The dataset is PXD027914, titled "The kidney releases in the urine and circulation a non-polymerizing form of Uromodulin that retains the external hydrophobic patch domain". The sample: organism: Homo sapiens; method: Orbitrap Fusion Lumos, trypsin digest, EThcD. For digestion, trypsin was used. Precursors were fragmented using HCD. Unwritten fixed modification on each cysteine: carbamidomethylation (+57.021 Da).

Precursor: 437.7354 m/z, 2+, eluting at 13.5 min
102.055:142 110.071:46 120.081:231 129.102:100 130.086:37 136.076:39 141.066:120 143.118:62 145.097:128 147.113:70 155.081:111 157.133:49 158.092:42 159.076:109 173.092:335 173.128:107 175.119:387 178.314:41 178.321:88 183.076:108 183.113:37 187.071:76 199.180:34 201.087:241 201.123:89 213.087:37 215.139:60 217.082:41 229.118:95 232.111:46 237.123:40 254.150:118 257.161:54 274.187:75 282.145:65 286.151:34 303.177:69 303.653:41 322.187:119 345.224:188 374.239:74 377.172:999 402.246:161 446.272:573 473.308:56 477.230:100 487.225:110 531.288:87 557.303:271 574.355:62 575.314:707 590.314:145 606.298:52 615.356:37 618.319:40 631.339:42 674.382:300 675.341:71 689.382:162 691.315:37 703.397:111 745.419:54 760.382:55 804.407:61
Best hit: EAVETAVR
Certainty: 0.99
Elemental formula: C36H63N11O14; Calculated mass: 873.4556 Da; Mass error: +0.7 ppm; Order not fixed by the main ion series: none
Fragment matches: 102.055 = a1, 158.092 = y1-NH3, 173.092 = a2, 175.119 = y1, 183.076 = b2-H2O, 201.087 = b2, 201.123 = int. VE-CO, 229.118 = int. VE, 257.161 = y2-NH3, 274.187 = y2, 282.145 = b3-H2O, 345.224 = y3, 446.272 = y4, 557.303 = y5-H2O, 575.314 = y5, 674.382 = y6, 745.419 = y7
Further peaks fit a co-eluting peptide: SRGEGFGSEVQR (3+, m/z 436.88): 303.177 = y2, 402.246 = y3, 487.225 = b5, 531.288 = y4, 618.319 = y5, 675.341 = y6, 691.315 = b7